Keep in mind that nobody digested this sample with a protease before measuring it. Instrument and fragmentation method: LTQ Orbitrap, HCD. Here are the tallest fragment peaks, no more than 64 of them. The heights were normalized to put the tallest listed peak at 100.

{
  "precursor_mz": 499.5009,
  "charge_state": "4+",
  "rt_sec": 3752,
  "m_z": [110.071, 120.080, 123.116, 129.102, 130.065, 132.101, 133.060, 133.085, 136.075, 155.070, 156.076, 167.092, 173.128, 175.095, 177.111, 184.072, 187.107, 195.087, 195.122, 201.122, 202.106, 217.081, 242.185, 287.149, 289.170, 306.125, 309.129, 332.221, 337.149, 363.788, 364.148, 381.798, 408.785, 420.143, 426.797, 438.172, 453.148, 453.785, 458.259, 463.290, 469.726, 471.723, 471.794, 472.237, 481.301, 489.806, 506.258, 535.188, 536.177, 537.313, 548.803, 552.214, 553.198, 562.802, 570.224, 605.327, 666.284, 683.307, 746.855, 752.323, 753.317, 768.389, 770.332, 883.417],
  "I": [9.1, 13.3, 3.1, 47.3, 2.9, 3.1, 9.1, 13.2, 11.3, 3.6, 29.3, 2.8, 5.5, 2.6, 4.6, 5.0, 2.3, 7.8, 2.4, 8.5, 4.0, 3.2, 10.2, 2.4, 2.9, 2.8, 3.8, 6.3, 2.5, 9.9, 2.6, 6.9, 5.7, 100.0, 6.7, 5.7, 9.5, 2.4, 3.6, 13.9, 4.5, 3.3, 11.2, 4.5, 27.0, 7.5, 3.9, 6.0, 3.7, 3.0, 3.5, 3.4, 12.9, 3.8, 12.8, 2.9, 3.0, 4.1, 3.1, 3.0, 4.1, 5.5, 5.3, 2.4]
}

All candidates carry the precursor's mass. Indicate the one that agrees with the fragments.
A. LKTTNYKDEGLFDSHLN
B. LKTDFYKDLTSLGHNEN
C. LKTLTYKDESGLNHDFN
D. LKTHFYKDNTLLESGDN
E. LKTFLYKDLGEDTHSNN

LKTDFYKDLTSLGHNEN, listed as B.

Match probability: 98%
Peaks accounted for: 110.071 is Imm-H, 120.080 is Imm-F, 133.060 is y1, 136.075 is Imm-Y, 242.185 is b2, 309.129 is internal GHN, 364.148 is internal TDF, 438.172 is internal GHNE, 458.259 is b4, 506.258 is b8++, 552.214 is y5-H2O, 553.198 is y5-NH3, 562.802 is b9++, 570.224 is y5, 605.327 is b5, 666.284 is y6-NH3, 683.307 is y6, 752.323 is y7-H2O, 753.317 is y7-NH3, 768.389 is b6, 770.332 is y7